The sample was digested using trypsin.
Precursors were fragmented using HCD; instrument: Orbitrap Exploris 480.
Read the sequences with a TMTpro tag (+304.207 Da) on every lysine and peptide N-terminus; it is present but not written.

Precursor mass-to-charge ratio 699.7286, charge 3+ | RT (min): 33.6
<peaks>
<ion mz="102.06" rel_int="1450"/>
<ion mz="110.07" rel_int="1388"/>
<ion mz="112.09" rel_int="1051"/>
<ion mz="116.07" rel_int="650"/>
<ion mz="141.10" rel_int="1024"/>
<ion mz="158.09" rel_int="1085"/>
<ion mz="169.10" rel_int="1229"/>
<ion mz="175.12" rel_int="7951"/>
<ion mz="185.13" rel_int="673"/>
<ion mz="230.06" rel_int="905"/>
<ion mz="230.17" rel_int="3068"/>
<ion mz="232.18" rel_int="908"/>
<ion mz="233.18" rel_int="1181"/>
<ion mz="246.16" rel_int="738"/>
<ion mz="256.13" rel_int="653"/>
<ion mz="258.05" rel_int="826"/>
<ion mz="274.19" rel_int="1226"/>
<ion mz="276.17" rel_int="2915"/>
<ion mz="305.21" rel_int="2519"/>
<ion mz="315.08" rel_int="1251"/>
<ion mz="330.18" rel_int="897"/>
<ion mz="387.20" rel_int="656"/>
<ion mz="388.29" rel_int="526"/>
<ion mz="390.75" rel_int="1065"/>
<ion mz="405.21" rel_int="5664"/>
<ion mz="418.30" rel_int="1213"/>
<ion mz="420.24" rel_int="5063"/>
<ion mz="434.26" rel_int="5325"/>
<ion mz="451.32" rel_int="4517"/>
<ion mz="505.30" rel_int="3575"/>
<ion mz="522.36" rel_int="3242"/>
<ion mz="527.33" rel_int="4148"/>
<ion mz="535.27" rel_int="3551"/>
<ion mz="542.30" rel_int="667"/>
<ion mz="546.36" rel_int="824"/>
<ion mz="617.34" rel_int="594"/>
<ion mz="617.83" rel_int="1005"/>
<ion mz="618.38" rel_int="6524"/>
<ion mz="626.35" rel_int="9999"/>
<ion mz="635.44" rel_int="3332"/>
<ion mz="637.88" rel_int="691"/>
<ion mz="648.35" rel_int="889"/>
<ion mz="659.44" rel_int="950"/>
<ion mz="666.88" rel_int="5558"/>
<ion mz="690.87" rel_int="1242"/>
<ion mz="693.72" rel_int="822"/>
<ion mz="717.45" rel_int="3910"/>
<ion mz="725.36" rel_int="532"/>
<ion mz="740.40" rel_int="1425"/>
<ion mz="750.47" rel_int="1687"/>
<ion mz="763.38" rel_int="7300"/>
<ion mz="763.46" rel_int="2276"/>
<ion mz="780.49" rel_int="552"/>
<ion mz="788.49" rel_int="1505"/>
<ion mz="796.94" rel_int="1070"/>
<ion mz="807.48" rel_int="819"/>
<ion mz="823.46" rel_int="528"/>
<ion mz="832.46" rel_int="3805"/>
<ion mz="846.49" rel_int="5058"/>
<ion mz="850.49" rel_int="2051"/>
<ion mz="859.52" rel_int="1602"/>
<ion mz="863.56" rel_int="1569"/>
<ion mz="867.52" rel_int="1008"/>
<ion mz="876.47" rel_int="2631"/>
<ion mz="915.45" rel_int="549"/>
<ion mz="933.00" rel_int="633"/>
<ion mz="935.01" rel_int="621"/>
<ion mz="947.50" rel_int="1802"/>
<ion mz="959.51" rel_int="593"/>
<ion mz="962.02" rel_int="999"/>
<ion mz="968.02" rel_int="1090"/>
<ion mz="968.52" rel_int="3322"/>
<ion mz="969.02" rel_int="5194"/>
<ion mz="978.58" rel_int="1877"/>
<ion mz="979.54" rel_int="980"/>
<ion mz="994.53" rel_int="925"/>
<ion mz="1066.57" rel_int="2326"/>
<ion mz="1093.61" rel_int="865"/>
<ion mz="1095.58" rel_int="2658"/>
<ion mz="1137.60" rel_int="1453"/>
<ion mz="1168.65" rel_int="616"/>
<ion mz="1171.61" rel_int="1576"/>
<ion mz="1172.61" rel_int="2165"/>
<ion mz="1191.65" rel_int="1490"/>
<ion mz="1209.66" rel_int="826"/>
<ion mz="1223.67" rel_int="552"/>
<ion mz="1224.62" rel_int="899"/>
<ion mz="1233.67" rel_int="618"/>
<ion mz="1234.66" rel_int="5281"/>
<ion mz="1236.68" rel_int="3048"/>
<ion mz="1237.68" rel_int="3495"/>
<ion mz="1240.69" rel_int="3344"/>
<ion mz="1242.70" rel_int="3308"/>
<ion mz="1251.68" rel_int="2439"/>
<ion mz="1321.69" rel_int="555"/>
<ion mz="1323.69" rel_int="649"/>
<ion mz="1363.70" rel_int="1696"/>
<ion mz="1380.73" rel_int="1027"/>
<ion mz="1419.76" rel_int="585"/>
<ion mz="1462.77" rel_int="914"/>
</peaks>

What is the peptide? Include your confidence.
EALVEPASESPRPALAR
Estimated confidence: 99%

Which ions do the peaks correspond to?
102.06 immonium E, 112.09 immonium R-NH3, 141.10 internal PA-CO, 158.09 y1-NH3, 169.10 internal PA, 175.12 y1, 185.13 internal AL, 246.16 y2, 256.13 internal PAS, 305.21 intact tag, 390.75 y7 2+, 434.26 b1, 505.30 b2, 527.33 y5, 542.30 y10 2+, 617.34 y12-H2O 2+, 617.83 y12-NH3 2+, 618.38 b3, 626.35 y12 2+, 690.87 y13 2+, 693.72 prec-H2O 3+, 717.45 b4, 740.40 y14 2+, 763.46 y7-NH3, 780.49 y7, 796.94 y15 2+, 823.46 y16-H2O 2+, 832.46 y16 2+, 846.49 b5, 850.49 y8-NH3, 867.52 y8, 979.54 y9-NH3, 1066.57 y10-NH3, 1137.60 y11-NH3, 1233.67 y12-H2O, 1234.66 y12-NH3, 1251.68 y12, 1363.70 y13-NH3, 1380.73 y13, 1462.77 y14-NH3

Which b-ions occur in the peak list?
b1, b2, b3, b4 and b5.

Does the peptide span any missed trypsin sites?
The peptide contains none.